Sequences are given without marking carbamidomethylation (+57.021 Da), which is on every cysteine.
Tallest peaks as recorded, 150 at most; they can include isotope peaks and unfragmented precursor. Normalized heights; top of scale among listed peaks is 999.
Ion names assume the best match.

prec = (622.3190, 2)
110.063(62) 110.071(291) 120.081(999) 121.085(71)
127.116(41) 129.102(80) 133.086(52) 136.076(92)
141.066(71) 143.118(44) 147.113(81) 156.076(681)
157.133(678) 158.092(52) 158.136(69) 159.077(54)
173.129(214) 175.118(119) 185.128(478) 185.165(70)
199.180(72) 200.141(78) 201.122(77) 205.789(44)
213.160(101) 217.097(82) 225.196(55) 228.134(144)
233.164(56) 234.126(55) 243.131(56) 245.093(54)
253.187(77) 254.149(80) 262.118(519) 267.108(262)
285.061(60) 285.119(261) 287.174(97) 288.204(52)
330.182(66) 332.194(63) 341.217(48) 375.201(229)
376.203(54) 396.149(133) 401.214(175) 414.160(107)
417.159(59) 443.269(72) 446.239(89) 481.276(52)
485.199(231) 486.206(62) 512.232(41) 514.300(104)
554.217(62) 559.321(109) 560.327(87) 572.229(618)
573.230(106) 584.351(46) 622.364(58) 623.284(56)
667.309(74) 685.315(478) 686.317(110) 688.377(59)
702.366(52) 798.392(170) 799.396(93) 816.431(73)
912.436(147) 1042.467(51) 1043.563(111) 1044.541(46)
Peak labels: Imm-F = 120.081 | y1 = 156.076 | a2 = 157.133 | y5 = 572.229 | FN internal = 262.118 | b2 = 185.128 | y6 = 685.315 | Imm-H = 110.071 | y2-H2O = 267.108 | y2 = 285.119 | y4 = 485.199 | LFN internal = 375.201 | LS-CO internal = 173.129 | y7 = 798.392 | y8 = 912.436 | NL internal = 228.134 | y3-H2O = 396.149 | y6 M+1 = 686.317 | b5 = 559.321 | y3 = 414.160 | y5 M+1 = 573.230 | y7 M+1 = 799.396 | b4 = 446.239 | NL-CO internal = 200.141 | LS internal = 201.122 | y6-H2O = 667.309 | SA-H2O internal = 141.066 | Imm-F M+1 = 121.085 | a2 M+1 = 158.136 | b3 = 332.194 | y5-H2O = 554.217 | y4 M+1 = 486.206 | SAEE internal = 417.159 | LFN internal M+1 = 376.203 | SA internal = 159.077 | y9-NH3 = 1042.467 | NLL internal = 341.217
Possible identities:
* ALFNLLSAEEH (0.99)
Formula: C56H86N14O18; Monoisotopic mass: 1242.6245 Da; Precursor error: -0.8 ppm; Share of listed intensity explained: 75%; Cleavages seen: 9 of 10; Observed mass: 1242.623 Da; Residues whose order the peaks leave open: A1-L2

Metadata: The proteins had been digested by trypsin. Instrument: Q Exactive, HCD.